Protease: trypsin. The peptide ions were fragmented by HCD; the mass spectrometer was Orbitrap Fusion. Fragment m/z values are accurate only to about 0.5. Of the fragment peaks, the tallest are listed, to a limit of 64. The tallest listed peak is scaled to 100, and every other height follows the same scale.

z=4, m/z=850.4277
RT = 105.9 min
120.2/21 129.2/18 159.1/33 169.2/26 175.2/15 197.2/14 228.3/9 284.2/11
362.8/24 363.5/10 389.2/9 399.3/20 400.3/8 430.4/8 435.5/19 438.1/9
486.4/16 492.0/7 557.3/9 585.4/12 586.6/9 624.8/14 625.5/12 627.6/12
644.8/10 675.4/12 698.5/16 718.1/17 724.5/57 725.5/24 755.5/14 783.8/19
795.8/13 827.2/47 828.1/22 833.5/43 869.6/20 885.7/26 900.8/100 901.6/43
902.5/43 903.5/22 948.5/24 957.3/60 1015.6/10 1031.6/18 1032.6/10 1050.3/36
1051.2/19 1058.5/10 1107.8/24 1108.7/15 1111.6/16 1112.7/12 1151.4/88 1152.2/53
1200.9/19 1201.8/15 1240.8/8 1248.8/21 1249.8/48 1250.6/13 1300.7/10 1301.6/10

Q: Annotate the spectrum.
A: 175.2 y1 +R | 627.6 y5 | 724.5 y6 +P | 362.8 y6 2+ | 948.5 y8 +SH | 1111.6 y9 +Y | 1248.8 y10 +H | 718.1 y11 2+ +W | 827.2 y13 2+ +SM | 900.8 y14 2+ +F | 957.3 y15 2+ +L | 1050.3 y16 2+ +W | 1107.8 y17 2+ +D | 1151.4 y18 2+ +S | 1200.9 y19 2+ +V | 833.5 y20 3+ +P | 228.3 b2 +LN | 585.4 b5 +KDN | 698.5 b6 +L | 755.5 b7 +G | 1300.7 b12 | 399.3 y3-H2O | 120.2 Imm-F | 159.1 Imm-W | 725.5 y6 M+1 | 1112.7 y9 M+1 | 1301.6 b12 M+1

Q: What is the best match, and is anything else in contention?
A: LNKDNLGFPVSDWLFSMWHYSHPPLLER - 99%